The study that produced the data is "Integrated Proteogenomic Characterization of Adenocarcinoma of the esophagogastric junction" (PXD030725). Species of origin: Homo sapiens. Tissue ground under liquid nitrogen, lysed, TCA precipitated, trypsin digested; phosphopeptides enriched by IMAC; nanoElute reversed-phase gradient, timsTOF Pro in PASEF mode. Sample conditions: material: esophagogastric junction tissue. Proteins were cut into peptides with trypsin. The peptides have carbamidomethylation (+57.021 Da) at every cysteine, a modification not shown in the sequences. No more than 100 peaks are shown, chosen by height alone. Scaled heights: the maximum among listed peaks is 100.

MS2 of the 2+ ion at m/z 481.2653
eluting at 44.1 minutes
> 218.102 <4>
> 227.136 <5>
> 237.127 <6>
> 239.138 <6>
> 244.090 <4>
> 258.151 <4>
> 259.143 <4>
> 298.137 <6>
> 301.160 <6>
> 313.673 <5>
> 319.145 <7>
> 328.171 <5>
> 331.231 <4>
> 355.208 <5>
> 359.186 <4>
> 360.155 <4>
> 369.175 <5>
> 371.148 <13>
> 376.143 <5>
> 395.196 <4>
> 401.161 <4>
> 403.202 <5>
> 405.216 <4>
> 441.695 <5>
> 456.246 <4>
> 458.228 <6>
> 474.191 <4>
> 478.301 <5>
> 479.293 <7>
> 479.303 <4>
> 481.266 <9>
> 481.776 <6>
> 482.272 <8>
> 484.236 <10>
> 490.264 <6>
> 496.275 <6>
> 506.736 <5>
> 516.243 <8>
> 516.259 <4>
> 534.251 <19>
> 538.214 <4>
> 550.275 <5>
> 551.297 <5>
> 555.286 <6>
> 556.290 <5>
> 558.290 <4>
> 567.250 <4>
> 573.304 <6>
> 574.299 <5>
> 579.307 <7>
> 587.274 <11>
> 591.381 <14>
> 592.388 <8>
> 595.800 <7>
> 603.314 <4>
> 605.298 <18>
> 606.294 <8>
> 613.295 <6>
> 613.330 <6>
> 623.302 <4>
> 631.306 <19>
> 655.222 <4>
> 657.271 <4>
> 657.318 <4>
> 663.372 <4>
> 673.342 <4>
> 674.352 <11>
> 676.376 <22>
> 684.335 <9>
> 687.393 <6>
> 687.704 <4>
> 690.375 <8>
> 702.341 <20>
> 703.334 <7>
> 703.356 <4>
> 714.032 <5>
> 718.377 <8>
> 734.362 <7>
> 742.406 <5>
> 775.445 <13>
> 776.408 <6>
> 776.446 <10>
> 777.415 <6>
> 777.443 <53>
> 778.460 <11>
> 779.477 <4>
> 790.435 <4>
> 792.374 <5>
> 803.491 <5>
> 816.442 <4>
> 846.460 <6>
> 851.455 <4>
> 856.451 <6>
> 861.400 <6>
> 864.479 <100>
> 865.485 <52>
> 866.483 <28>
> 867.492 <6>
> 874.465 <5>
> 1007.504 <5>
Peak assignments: 331.231 -> y3+ +AIK | 478.301 -> y4+ +F | 591.381 -> y5+ +L | 777.443 -> y7+ +GE | 864.479 -> y8+ +S | 371.148 -> b4+ | 484.236 -> b5+ +L | 631.306 -> b6+ +F | 702.341 -> b7+ +A | 846.460 -> y8-H2O+ | 613.295 -> b6-H2O+ | 684.335 -> b7-H2O+ | 481.266 -> p++ | 592.388 -> y5+ isotope | 865.485 -> y8+ isotope | 866.483 -> y8+ 2nd isotope | 867.492 -> y8+ 3rd isotope
Leading candidate: PSGELFAIK 0.99
Calculated mass: 960.5280 Da
Matched intensity: 42%
Cleavages seen: 6 of 8
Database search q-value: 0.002
Protein: Serine/threonine-protein kinase N1 (PKN1, Q16512)
Position in protein: 636-644
Organism: Homo sapiens
Neutral mass: 960.516 Da